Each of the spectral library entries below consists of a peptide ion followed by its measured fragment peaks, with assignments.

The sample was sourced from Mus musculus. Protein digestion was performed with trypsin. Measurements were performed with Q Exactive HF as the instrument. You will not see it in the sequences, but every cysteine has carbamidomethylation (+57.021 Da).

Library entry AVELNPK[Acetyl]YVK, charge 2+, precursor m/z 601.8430
84.081,"0.18" = imm. K-NH3
86.097,"0.13" = imm. L/I
90.879,"0.05"
102.055,"0.08" = imm. E
110.072,"0.09"
120.082,"0.06"
126.092,"0.16" = imm. K(ac)-NH3
129.102,"0.09" = y1-H2O
136.076,"0.07" = imm. Y
143.118,"1.00" = a2
143.130,"0.10"
147.113,"0.08" = y1
167.561,"0.05"
171.113,"0.49" = b2
187.143,"0.08"
197.130,"0.10"
215.140,"0.11" = internal-EL-CO
229.119,"0.07" = internal-VE
243.133,"0.07" = internal-EL
268.166,"0.20" = internal-PK[Acetyl]
286.217,"0.07"
300.156,"0.15" = b3
306.821,"0.05"
338.706,"0.10" = y5²⁺
382.210,"0.08" = internal-NPK[Acetyl]
405.406,"0.06"
409.245,"0.10" = y3
431.229,"0.19" = internal-PK[Acetyl]Y
530.298,"0.15" = internal-PK[Acetyl]YV
545.270,"0.06" = internal-NPK[Acetyl]Y
676.398,"0.42" = y5
790.446,"0.14" = y6
903.531,"0.12" = y7
992.642,"0.06"
1032.582,"0.16" = y8
Reliability: 0.99